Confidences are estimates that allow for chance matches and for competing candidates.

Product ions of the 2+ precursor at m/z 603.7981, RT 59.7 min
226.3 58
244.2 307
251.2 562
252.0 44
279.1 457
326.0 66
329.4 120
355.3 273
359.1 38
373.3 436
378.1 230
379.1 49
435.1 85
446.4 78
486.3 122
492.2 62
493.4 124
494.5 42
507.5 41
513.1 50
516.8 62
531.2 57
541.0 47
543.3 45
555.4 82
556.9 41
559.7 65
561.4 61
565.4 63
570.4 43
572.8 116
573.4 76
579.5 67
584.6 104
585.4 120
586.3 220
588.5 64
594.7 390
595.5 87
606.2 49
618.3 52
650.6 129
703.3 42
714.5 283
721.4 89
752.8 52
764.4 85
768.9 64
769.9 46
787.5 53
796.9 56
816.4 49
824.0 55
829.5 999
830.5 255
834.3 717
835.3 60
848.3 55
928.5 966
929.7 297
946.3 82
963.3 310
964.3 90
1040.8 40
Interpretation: DYVDIDIEPK
Match probability: 0.99
Theoretical neutral mass: 1205.5816 Da | Mass error: +0.1 ppm | Intensity explained: 72% | Backbone bonds with an ion: 7 of 9 | Protein: Phenylalanine--tRNA ligase beta subunit (pheT, A0A1M5ZK44) | Observed mass: 1205.582 Da
Ion assignments:
226.3 58 y2-H2O
244.2 307 y2
251.2 562 a2
252.0 44 unassigned
279.1 457 b2
326.0 66 unassigned
329.4 120 unassigned
355.3 273 y3-H2O
359.1 38 unassigned
373.3 436 y3
378.1 230 b3
379.1 49 b3 13C
435.1 85 unassigned
446.4 78 unassigned
486.3 122 y4
492.2 62 unassigned
493.4 124 b4
494.5 42 b4 13C
507.5 41 unassigned
513.1 50 unassigned
516.8 62 unassigned
531.2 57 unassigned
541.0 47 unassigned
543.3 45 unassigned
555.4 82 unassigned
556.9 41 unassigned
559.7 65 unassigned
561.4 61 unassigned
565.4 63 unassigned
570.4 43 unassigned
572.8 116 unassigned
573.4 76 unassigned
579.5 67 unassigned
584.6 104 unassigned
585.4 120 unassigned
586.3 220 unassigned
588.5 64 unassigned
594.7 390 prec-H2O^2+
595.5 87 unassigned
606.2 49 b5
618.3 52 unassigned
650.6 129 unassigned
703.3 42 b6-H2O
714.5 283 y6
721.4 89 b6
752.8 52 unassigned
764.4 85 unassigned
768.9 64 unassigned
769.9 46 unassigned
787.5 53 unassigned
796.9 56 unassigned
816.4 49 b7-H2O
824.0 55 unassigned
829.5 999 y7
830.5 255 y7 13C
834.3 717 b7
835.3 60 b7 13C
848.3 55 unassigned
928.5 966 y8
929.7 297 y8 13C
946.3 82 unassigned
963.3 310 b8
964.3 90 b8 13C
1040.8 40 unassigned

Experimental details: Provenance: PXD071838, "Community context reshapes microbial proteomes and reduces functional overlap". Peptides were generated by digestion with trypsin. Peptides were fragmented with CID. Fragment m/z values are accurate only to about 0.5.